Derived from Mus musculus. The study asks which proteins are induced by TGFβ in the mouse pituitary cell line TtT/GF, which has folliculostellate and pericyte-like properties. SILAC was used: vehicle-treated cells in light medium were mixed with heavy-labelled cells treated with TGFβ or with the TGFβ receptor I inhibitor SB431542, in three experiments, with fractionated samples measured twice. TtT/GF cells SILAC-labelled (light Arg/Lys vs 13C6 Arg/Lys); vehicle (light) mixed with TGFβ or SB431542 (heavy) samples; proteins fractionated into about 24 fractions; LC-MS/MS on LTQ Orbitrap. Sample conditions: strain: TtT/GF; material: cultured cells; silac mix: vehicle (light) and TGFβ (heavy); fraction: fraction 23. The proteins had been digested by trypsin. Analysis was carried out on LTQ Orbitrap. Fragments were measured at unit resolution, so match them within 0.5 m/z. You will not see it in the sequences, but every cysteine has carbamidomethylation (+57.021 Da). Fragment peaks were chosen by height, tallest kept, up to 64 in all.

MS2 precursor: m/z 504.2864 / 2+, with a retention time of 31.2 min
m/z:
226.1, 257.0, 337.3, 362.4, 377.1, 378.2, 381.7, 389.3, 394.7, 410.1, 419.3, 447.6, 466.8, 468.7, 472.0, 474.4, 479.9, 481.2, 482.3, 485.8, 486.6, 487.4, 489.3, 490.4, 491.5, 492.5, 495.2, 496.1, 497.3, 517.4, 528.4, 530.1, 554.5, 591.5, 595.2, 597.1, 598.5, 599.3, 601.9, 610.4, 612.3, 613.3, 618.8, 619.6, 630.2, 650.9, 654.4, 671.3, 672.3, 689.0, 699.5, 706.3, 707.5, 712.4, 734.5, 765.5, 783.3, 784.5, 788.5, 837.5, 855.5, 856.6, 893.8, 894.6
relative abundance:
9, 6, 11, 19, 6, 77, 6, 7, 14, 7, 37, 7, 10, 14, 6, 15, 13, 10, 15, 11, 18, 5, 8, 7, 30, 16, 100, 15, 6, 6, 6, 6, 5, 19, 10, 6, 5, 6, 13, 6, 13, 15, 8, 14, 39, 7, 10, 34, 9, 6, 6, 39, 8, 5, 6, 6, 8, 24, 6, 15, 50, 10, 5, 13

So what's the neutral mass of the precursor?
That works out to 1006.558 Da: (m/z − 1.00728) × 2.

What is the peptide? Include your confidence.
{"LGMSQIPQK(+6)": 0.99}

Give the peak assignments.
y3: 378.2
b4: 389.3
y7(2+): 419.3
y4-NH3: 474.4
y4: 491.5
parent-H2O(2+): 495.2
b5: 517.4
b6-H2O: 612.3
b6-NH3: 613.3
y5: 619.6
b6: 630.2
a7: 699.5
y6: 706.3
y6+i: 707.5
y7: 837.5
b8: 855.5
b8+i: 856.6
y8: 894.6

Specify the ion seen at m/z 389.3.
m/z 389.3 is identified as b4, representing the first 4 residues (LGMS), charge 1+.

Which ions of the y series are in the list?
y3, y4, y5, y6, y7 and y8.

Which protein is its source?
Utrophin (Utrn, E9Q6R7), residues 642 to 650.